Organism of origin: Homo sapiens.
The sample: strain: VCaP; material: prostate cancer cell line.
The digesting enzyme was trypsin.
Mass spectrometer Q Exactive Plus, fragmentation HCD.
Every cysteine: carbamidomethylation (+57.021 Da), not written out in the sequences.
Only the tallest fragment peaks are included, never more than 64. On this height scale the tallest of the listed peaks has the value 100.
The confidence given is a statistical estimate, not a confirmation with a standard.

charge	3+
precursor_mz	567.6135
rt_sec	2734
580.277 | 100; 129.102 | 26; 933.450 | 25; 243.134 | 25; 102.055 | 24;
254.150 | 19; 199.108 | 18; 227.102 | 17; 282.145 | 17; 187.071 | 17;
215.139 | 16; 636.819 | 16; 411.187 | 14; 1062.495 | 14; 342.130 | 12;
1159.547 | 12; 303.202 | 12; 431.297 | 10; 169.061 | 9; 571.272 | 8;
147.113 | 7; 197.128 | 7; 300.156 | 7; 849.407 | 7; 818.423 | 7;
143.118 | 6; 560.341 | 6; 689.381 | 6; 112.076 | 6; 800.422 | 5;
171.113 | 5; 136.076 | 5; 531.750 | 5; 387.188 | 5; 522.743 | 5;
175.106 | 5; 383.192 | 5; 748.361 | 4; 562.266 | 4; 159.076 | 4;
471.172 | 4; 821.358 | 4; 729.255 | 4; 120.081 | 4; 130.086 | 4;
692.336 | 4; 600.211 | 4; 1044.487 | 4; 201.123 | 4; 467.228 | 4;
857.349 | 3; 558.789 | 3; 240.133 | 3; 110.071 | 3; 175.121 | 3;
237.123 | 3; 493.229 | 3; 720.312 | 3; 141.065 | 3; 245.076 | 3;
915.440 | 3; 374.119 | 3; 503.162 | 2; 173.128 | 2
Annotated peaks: [(147.113, "y1+"), (303.202, "y2+"), (431.297, "y3+"), (560.341, "y4+"), (689.381, "y5+"), (818.423, "y6+"), (933.450, "y7+"), (467.228, "y7++"), (1062.495, "y8+"), (531.750, "y8++"), (1159.547, "y9+"), (580.277, "y9++"), (636.819, "y10++"), (187.071, "b2+"), (300.156, "b3+"), (129.102, "y1-H2O+"), (130.086, "y1-NH3+"), (915.440, "y7-H2O+"), (1044.487, "y8-H2O+"), (522.743, "y8-H2O++"), (571.272, "y9-H2O++"), (692.336, "y11-H2O++"), (169.061, "b2-H2O+"), (282.145, "b3-H2O+"), (411.187, "b4-H2O+"), (102.055, "a1+"), (159.076, "a2+"), (143.118, "internal GL-CO"), (171.113, "internal GL"), (199.108, "internal PE-CO"), (215.139, "internal LE-CO"), (227.102, "internal PE"), (243.134, "internal LE"), (245.076, "internal ED"), (342.130, "internal PED"), (374.119, "internal EDE"), (387.188, "internal EEK"), (471.172, "internal PEDE"), (503.162, "internal EDEE"), (600.211, "internal PEDEE"), (729.255, "internal PEDEEE")]
Peptide matches:
- EGLELPEDEEEKK(fo)K [0.85]
Precursor error: +2.0 ppm
Intensity explained: 82%
Backbone bonds with an ion: 12 of 13
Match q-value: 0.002
Observed mass: 1699.819 Da